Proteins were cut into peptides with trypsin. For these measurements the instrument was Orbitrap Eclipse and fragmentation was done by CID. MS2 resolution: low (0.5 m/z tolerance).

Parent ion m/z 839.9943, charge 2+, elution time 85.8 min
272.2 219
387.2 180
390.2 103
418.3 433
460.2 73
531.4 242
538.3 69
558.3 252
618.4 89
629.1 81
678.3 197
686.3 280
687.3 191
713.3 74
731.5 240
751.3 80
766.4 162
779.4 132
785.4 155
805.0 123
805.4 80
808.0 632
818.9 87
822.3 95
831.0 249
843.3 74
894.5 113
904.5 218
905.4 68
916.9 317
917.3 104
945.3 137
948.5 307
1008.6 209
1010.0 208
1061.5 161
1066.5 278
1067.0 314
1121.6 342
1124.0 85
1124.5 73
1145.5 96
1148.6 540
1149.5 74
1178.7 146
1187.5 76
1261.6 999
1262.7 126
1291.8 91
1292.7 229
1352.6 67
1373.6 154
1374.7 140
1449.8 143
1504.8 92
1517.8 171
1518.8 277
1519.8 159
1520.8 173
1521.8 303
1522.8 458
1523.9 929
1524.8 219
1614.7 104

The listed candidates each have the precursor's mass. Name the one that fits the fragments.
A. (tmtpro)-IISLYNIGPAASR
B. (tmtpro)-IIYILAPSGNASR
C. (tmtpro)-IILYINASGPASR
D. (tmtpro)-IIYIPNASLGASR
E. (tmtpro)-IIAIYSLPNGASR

A, (tmtpro)-IISLYNIGPAASR.

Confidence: 99%
Matched peaks: 387.2: y4-NH3, 390.2: a1, 418.3: b1, 531.4: b2, 558.3: y6, 618.4: b3, 713.3: b4-H2O, 731.5: b4, 785.4: y8, 831.0: p-H2O^2, 894.5: b5, 948.5: y9, 1008.6: b6, 1061.5: y10, 1121.6: b7, 1148.6: y11, 1149.5: y11+i, 1178.7: b8, 1261.6: y12, 1262.7: y12+i, 1504.8: b12